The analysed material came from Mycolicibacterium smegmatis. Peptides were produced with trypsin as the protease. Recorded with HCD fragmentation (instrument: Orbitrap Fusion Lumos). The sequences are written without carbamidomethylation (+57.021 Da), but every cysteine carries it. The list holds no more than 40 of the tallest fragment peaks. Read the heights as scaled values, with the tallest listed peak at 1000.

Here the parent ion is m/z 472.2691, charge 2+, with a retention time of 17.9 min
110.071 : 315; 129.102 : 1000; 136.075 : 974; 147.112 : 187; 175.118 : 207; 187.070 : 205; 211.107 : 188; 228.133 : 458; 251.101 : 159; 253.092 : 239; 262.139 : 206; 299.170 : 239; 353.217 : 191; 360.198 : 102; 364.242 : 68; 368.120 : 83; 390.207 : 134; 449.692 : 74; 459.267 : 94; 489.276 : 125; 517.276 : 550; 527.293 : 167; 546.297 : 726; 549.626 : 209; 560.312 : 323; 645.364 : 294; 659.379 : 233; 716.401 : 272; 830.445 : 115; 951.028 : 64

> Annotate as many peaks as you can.
175.118 [y_1 +R]; 360.198 [y_3 +GQ]; 459.267 [y_4 +V]; 546.297 [y_5 +S]; 645.364 [y_6 +V]; 716.401 [y_7 +A]; 830.445 [y_8 +N]; 228.133 [b_2 +LN]; 299.170 [b_3 +A]; 211.107 [b_2-17]

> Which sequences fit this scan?
1) LNAVSVGQR [99%]

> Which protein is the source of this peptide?
Magnesium chelatase (MSMEG_5512, A0R3L1), residues 424 to 432 (not unique: other genes encoding it, 1).

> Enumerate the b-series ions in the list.
b2 and b3.

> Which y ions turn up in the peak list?
y1, y3, y4, y5, y6, y7 and y8.